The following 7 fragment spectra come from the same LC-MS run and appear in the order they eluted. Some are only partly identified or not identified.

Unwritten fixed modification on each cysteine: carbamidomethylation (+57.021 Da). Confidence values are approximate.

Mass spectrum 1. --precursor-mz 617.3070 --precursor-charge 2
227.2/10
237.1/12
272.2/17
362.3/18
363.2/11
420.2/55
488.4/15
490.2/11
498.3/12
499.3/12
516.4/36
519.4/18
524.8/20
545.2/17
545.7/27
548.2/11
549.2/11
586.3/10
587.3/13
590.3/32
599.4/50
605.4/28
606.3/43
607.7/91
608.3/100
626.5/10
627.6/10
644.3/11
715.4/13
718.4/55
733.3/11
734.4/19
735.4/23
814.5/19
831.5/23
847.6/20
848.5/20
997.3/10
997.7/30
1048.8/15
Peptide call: VGDMIQAVN(+0.98)GTK
Estimated probability: 0.90
Precursor error: -6.2 ppm
Stretches of unproven order: V1-D3, N9-K12
Explained peaks: 608.3 (prec-H2O²⁺), 718.4 (y7), 420.2 (y4), 516.4 (b5), 590.3 (y6), 831.5 (y8), 814.5 (b8), 519.4 (y5), 272.2 (b3), 488.4 (a5), 715.4 (b7), 498.3 (b5-H2O), 644.3 (b6)

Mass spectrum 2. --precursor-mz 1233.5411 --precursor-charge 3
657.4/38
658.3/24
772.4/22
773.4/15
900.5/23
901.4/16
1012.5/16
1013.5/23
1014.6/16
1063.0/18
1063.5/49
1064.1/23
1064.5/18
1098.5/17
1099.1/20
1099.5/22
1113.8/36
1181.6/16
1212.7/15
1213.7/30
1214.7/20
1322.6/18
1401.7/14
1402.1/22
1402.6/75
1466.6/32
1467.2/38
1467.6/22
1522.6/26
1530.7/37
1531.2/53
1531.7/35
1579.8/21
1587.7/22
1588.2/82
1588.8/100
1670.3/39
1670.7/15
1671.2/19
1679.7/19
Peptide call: ASGFYNGAECTCNAAGTCQSAGHISIIQN(+0.98)GWAPAR
Estimated probability: 0.50
Explained peaks: 1063.5 (y20²⁺), 657.4 (y6), 1466.6 (y27²⁺), 1213.7 (y11), 1013.5 (y9), 900.5 (y8), 1587.7 (y30²⁺), 772.4 (y7), 1402.1 (y26²⁺), 1214.7 (y11+i), 1098.5 (y21²⁺), 901.4 (y8+i), 1014.6 (y9+i)

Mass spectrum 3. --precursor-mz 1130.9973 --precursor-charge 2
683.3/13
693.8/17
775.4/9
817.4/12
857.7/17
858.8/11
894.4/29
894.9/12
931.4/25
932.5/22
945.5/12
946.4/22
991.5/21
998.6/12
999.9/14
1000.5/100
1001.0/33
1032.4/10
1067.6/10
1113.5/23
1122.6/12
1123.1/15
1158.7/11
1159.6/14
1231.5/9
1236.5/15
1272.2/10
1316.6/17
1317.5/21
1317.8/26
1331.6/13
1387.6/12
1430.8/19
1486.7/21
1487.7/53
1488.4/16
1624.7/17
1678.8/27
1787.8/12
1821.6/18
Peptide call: MMPDYHGLSANIGGSSSDFFK
Estimated probability: 0.90
Precursor error: -5.7 ppm
Stretches of unproven order: P3-H6, G7-L8, N11-I12, S15-K21
Explained peaks: 931.4 (y9), 1486.7 (y15), 1316.6 (y13), 999.9 (y19²⁺), 1387.6 (b13), 945.5 (b8), 817.4 (y7), 1158.7 (y11), 1032.4 (b9), 775.4 (b6)

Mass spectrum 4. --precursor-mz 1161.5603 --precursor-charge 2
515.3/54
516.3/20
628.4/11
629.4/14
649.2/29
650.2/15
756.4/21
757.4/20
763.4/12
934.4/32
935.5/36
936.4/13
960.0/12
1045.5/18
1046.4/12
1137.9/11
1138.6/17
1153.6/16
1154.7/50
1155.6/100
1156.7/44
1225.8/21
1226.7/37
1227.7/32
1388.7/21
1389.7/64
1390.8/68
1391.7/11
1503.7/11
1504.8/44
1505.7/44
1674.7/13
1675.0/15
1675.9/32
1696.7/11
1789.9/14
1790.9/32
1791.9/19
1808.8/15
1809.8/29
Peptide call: (+27.99)-FTEKDGIDYAPTTVQLPGGER
Estimated probability: 0.35
Explained peaks: 515.3 (y5), 1154.7 (y11), 1790.9 (b16-NH3), 934.4 (b8), 649.2 (b5), 1225.8 (y12), 1388.7 (y13), 756.4 (y7), 1791.9 (b16-NH3+i), 650.2 (b5+i), 1789.9 (b16-H2O), 628.4 (y6), 1503.7 (y14)

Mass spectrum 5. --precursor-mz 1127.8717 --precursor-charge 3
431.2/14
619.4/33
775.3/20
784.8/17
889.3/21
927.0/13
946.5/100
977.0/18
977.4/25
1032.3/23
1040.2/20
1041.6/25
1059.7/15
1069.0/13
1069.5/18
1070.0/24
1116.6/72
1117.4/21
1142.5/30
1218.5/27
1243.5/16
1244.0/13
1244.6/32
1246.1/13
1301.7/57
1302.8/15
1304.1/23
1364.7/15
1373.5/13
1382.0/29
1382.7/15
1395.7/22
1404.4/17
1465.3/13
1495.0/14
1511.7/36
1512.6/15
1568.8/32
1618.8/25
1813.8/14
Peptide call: TPGHPEFGW(+31.99)TPGVESTTGPLGQGIGNGVGMAAAAK
Estimated probability: 0.30
Explained peaks: 946.5 (y11), 1116.6 (y13), 1301.7 (y15), 1511.7 (b31²⁺ or y17), 619.4 (y7), 1568.8 (y18), 1244.6 (y14), 1142.5 (b10), 1382.0 (b28²⁺ or y29²⁺), 1218.5 (b24²⁺), 1304.1 (b26²⁺), 1395.7 (b13), 889.3 (y10), 1117.4 (y13+i), 775.3 (y9), 1069.5 (b21²⁺), 784.8 (y18²⁺), 1059.7 (y12), 1302.8 (y15+i), 431.2 (y5), 1813.8 (b17), 927.0 (b18-H2O²⁺)

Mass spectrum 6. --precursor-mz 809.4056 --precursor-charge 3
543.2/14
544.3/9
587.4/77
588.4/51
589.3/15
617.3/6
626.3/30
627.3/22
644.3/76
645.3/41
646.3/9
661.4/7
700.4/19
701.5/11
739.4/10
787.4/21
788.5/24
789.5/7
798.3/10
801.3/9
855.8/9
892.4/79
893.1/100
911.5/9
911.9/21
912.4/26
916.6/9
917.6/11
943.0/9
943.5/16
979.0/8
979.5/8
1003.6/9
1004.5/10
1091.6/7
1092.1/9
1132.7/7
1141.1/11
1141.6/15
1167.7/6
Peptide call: EEAAAATPPPPVEYSESLPMLVK
Estimated probability: 0.90
Precursor error: -5.6 ppm
Stretches of unproven order: E1-A6, P8-Y14, P19-K23
Explained peaks: 892.4 (y16²⁺), 587.4 (y5), 644.3 (b7), 645.3 (b7+i), 626.3 (b7-H2O), 787.4 (y7), 700.4 (y6), 543.2 (b6), 701.5 (y6+i), 1004.5 (y19-H2O²⁺ or a11), 911.5 (b18-H2O²⁺), 943.0 (y17²⁺), 1003.6 (y9), 916.6 (y8)

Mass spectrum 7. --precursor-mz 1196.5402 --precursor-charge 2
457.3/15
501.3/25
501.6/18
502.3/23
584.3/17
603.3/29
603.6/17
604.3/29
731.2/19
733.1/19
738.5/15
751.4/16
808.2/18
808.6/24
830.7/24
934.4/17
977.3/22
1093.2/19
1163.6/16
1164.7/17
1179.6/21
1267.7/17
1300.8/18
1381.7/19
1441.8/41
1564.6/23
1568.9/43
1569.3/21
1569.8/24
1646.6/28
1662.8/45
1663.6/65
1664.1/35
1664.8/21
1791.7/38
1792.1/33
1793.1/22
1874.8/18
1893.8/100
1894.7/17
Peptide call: DITFNYASTDTADFVQTPTAN(+0.98)V
Estimated probability: 0.35
Not ruled out: DITFNYASTDTADFVQ(+0.98)TPTANV, probability 0.25
Explained peaks under the best match: 603.3 (y6), 830.7 (y8), 977.3 (y9), 731.2 (y7), 1300.8 (b12), 808.2 (b7-NH3), 1163.6 (y11)

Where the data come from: Source organism: Prymnesium parvum. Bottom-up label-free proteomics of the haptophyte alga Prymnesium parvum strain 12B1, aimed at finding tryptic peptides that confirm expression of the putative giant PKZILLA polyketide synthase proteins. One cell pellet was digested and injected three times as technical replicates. The proteins were cleaved with trypsin. Tandem mass spectra were obtained on Orbitrap Fusion by means of CID fragmentation. Fragment masses are of low resolution, good to about 0.5 m/z.